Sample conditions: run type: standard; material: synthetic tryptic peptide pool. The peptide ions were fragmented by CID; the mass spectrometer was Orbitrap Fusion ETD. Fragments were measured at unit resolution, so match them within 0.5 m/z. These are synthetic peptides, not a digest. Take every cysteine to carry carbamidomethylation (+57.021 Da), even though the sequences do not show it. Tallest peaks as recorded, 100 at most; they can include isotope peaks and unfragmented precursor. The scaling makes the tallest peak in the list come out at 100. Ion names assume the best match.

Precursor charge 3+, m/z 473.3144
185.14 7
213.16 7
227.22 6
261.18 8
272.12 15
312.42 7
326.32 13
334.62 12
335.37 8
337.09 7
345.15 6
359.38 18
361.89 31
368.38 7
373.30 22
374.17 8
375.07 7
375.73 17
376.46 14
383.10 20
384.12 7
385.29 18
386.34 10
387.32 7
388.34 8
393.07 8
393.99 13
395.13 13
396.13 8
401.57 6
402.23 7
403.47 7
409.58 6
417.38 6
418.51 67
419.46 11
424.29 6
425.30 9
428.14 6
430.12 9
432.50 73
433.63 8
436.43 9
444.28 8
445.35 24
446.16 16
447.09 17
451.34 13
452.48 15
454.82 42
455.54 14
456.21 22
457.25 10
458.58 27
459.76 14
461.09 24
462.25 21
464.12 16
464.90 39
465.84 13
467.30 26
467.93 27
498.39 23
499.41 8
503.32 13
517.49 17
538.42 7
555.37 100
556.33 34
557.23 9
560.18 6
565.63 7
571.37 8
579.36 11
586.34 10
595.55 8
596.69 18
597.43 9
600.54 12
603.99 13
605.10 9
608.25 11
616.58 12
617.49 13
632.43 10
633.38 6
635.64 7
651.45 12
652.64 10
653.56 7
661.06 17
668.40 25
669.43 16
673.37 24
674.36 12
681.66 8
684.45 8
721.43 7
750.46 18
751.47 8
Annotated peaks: 272.12 is y2; 385.29 is y3; 498.39 is y4; 555.37 is y5; 668.40 is y6; 661.06 is y12 2+; 425.30 is b4; 651.45 is b6; 750.46 is b7; 432.50 is b8 2+; 461.09 is b9 2+; 517.49 is b10 2+; 499.41 is y4 13C; 556.33 is y5 13C; 751.47 is b7 13C
Peptide: PQAKIIVLGLLPR
How sure: firm
Modified residues: none
Molecular formula: C67H120N18O15
Precursor mass error: +2.3 ppm
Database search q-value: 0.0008
Measured neutral mass: 1416.921 Da
Specificity: one end was not made by the enzyme
Residues whose order the peaks leave open: Q2-K4, P12-R13